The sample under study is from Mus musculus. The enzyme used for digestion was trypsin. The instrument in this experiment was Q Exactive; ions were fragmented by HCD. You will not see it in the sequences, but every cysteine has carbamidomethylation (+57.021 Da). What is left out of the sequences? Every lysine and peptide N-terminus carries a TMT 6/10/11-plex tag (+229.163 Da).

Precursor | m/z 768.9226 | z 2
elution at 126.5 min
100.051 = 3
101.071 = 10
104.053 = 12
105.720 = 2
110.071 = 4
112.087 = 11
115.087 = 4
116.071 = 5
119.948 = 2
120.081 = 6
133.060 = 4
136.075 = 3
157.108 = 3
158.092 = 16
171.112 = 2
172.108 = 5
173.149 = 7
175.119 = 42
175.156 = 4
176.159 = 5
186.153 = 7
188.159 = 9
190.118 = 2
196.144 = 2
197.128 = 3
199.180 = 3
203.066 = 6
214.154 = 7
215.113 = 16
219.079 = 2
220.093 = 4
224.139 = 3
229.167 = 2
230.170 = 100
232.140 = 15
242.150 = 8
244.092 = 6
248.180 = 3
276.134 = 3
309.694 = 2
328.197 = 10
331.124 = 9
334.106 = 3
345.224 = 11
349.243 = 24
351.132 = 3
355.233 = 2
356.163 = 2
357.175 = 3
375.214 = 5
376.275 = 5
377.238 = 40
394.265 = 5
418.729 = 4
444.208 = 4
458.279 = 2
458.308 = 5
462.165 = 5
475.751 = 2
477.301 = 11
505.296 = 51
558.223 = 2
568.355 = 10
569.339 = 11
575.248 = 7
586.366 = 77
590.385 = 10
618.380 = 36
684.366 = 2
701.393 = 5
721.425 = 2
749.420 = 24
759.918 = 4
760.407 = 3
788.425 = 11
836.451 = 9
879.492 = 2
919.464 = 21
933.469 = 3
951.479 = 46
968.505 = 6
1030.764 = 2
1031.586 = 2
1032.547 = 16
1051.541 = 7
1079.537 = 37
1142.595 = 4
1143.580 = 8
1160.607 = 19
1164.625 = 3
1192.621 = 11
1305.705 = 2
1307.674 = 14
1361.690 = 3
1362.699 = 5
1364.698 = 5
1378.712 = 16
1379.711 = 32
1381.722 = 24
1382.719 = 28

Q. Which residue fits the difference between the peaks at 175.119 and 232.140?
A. The residue mass of glycine (G) is 57.021, which matches the gap of 57.021.

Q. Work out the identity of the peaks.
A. 175.119 (y1 +R); 232.140 (y2 +G); 345.224 (y3 +I); 458.308 (y4 +I); 586.366 (y5 +Q); 701.393 (y6 +D); 788.425 (y7 +S); 919.464 (y8 +M); 1032.547 (y9 +I); 1160.607 (y10 +Q); 377.238 (b1 +F); 505.296 (b2 +Q); 618.380 (b3 +I); 749.420 (b4 +M); 836.451 (b5 +S); 951.479 (b6 +D); 1079.537 (b7 +Q); 1192.621 (b8 +I); 1305.705 (b9 +I); 157.108 (y1-H2O); 158.092 (y1-NH3); 215.113 (y2-NH3); 328.197 (y3-NH3); 569.339 (y5-NH3); 684.366 (y6-NH3); 1142.595 (y10-H2O); 1143.580 (y10-NH3); 933.469 (b6-H2O); 349.243 (a1); 477.301 (a2); 590.385 (a3); 721.425 (a4); 1051.541 (a7); 1164.625 (a8); 759.918 (precursor-H2O(2+)); 760.407 (precursor-NH3(2+)); 171.112 (int(IG)); 203.066 (int(SD)); 214.154 (int(QI-CO)); 219.079 (int(MS)); 242.150 (int(QI)); 244.092 (int(DQ)); 331.124 (int(SDQ)); 334.106 (int(MSD)); 355.233 (int(QII)); 357.175 (int(DQI)); 444.208 (int(SDQI)); 462.165 (int(MSDQ)); 101.071 (immonium Q); 104.053 (immonium M); 112.087 (immonium R-NH3); 120.081 (immonium F); 230.170 (whole tag)

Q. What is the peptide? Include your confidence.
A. FQIMSDQIIGR, firm, 99%